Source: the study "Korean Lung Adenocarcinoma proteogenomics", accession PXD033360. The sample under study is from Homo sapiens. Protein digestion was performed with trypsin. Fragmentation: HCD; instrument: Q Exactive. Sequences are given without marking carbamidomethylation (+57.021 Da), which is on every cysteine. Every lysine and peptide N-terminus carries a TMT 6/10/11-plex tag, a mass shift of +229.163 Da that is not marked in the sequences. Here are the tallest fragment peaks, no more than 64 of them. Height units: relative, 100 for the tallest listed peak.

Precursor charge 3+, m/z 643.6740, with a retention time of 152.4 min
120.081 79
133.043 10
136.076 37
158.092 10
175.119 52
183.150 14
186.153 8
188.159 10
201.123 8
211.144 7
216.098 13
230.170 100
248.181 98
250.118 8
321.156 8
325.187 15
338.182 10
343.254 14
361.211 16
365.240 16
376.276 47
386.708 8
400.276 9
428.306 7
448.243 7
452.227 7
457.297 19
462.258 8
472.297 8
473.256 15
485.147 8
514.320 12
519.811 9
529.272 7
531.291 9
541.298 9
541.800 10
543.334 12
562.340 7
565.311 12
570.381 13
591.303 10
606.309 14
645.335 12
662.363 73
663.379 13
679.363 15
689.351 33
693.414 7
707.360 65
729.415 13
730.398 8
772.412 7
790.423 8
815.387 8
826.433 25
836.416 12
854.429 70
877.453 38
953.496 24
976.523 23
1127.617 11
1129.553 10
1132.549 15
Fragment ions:
175.119 y1+
338.182 y2+
452.227 y3+
565.311 y4+
662.363 y5+
790.423 y6+
877.453 y7+
976.523 y8+
361.211 b1+
448.243 b2+
606.309 b4+
707.360 b5+
854.429 b6+
953.496 b7+
158.092 y1-NH3+
321.156 y2-NH3+
645.335 y5-NH3+
689.351 b5-H2O+
836.416 b6-H2O+
679.363 a5+
826.433 a6+
183.150 internal-PL-CO
211.144 internal-PL
216.098 internal-SQ
325.187 internal-PLN
120.081 imm. F
136.076 imm. Y
230.170 tag ion
Peptide: MSTGTFVVSQPLNYR
Confidence: 0.99
Chemical formula: C83[13C]4H138N21[15N]O25S
Error: -1.4 ppm
Matched intensity: 62%